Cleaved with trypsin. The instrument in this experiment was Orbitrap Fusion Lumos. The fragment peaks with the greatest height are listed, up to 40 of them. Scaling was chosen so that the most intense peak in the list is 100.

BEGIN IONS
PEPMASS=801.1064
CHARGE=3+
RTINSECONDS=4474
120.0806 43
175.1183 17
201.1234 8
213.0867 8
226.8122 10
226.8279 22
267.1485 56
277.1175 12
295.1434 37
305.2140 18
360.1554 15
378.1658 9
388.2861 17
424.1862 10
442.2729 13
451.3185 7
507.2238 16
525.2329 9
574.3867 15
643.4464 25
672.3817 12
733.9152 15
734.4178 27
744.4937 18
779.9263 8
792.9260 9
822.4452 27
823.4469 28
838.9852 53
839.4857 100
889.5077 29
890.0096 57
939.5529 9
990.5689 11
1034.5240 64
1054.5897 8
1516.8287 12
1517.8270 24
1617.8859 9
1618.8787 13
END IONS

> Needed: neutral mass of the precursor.
Take the m/z, subtract 1.00728, multiply what remains by 3, and you get 2400.297 Da.

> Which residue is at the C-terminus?
R, that is, arginine.

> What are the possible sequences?
FFETVTPIK[TMTpro]PDATFVTQR, probability 99%

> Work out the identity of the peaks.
{"120.08": "imm F", "175.12": "y1", "201.12": "int. TV", "213.09": "int. PD", "267.15": "a2", "277.12": "int. FE", "295.14": "b2", "305.21": "whole tag", "360.16": "int. FET-H2O", "378.17": "int. FET", "424.19": "b3", "507.22": "b4-H2O", "525.23": "b4", "643.45": "int. PIK[TMTpro]", "733.92": "y10++", "744.49": "int. TPIK[TMTpro]", "822.45": "y7", "823.45": "y7 M+1", "838.99": "y12++", "839.49": "y12++ M+1", "889.51": "y13++", "890.01": "y13++ M+1", "1034.52": "y9"}